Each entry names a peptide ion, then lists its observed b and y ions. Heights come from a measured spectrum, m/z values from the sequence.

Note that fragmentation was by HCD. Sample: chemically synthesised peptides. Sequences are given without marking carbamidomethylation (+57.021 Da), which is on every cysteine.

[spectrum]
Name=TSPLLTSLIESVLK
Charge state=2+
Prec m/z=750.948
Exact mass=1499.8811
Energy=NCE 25
#|M/Z|I [%]|Ion
1|147.113|5|y_1
2|189.087|4|b_2
3|260.197|3|y_2
4|286.140|2|b_3
5|399.224|4|b_4
6|446.297|3|y_4
7|512.308|7|b_5
8|575.340|6|y_5
9|613.356|1|b_6
10|656.908|100|y_12++
11|688.424|15|y_6
12|700.424|2|y_13++
13|801.508|5|y_7
14|813.472|2|b_8
15|888.540|11|y_8
16|989.588|25|y_9
17|1102.672|14|y_10
18|1215.756|2|y_11
19|1312.809|6|y_12

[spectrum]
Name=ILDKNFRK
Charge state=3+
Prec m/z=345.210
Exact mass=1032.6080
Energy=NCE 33
#|M/Z|I [%]|Ion
1|147.113|59|y_1
2|282.666|6|y_4++
3|303.214|22|y_2
4|346.714|27|y_5++
5|404.227|28|y_6++
6|450.282|29|y_3
7|460.769|10|y_7++
8|564.325|100|y_4
9|692.420|33|y_5
10|807.447|33|y_6

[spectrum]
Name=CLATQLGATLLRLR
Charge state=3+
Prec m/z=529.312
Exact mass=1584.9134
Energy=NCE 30
#|M/Z|I [%]|Ion
1|175.119|2|y_1
2|274.122|10|b_2
3|345.159|6|b_3
4|450.293|7|y_8++
5|506.835|7|y_9++
6|570.864|10|y_10++
7|621.388|30|y_11++
8|656.907|100|y_12++
9|713.449|9|y_13++

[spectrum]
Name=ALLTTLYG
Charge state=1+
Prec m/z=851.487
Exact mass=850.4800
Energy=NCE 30
#|M/Z|I [%]|Ion
1|185.128|94|b_2
2|239.103|67|y_2
3|298.213|100|b_3
4|352.187|19|y_3
5|399.260|48|b_4
6|500.308|52|b_5
7|613.392|38|b_6

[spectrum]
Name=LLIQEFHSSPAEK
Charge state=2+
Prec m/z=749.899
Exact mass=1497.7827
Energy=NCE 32
#|M/Z|I [%]|Ion
1|147.113|55|y_1
2|227.175|100|b_2
3|276.155|14|y_2
4|340.259|8|b_3
5|347.193|7|y_3
6|444.245|50|y_4
7|468.318|4|b_4
8|531.277|23|y_5
9|580.273|13|y_10++
10|597.361|5|b_5
11|618.309|37|y_6
12|636.815|45|y_11++
13|693.357|15|y_12++
14|755.368|43|y_7
15|881.488|6|b_7
16|902.437|38|y_8
17|968.520|6|b_8
18|1031.479|29|y_9
19|1055.552|9|b_9
20|1159.538|28|y_10
21|1223.642|5|b_11
22|1272.622|24|y_11

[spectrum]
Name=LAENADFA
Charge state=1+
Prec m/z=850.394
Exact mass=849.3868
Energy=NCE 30
#|M/Z|I [%]|Ion
1|237.123|18|y_2
2|352.150|4|y_3
3|423.187|6|y_4
4|428.214|49|b_4
5|499.251|53|b_5
6|614.278|100|b_6
7|761.346|46|b_7